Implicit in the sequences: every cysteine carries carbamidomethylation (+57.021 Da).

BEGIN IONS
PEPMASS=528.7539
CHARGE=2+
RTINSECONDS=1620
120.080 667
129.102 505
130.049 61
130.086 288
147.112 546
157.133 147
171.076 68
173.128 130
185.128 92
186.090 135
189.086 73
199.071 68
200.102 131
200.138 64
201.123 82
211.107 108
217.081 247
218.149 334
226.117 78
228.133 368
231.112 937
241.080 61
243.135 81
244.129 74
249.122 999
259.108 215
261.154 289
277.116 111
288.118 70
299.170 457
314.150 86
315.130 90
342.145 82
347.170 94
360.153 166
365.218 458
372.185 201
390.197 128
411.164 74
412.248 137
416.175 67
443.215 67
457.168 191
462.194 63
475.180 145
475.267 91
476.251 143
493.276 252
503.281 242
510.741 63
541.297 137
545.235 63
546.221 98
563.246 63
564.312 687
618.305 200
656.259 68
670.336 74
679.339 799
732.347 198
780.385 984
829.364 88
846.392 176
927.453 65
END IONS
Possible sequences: {"EFTDAQFAK": "99%"}
Mods: none; Formula: C48H69N11O16; Theoretical neutral mass: 1055.4924 Da; Precursor mass error: +0.8 ppm; Explained intensity: 61%; Backbone bonds with an ion: 8 of 8; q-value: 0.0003; Source protein: Dynein light intermediate chain (dli-1, G5ED34); Order not shown by the fragments: none
Labelled peaks: [(249.122, "a2"), (780.385, "y7"), (679.339, "y6"), (564.312, "y5"), (120.080, "imm. F"), (147.112, "y1"), (129.102, "y1-H2O"), (365.218, "y3"), (218.149, "y2"), (130.086, "y1-NH3"), (493.276, "y4"), (217.081, "int. TD"), (259.108, "b2-H2O"), (360.153, "b3-H2O"), (475.180, "b4-H2O"), (476.251, "y4-NH3"), (200.102, "int. AQ"), (277.116, "b2"), (546.221, "b5-H2O"), (347.170, "int. AQF"), (475.267, "y4-H2O"), (315.130, "int. DAQ"), (201.123, "y2-NH3"), (189.086, "int. TD-CO"), (288.118, "int. TDA"), (199.071, "int. TD-H2O"), (416.175, "int. TDAQ"), (927.453, "y8"), (200.138, "y2-H2O"), (462.194, "int. DAQF")]

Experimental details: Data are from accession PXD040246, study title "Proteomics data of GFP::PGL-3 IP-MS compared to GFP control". Material from Caenorhabditis elegans was analysed. Digested with trypsin. Acquired on Orbitrap Exploris 480 with HCD.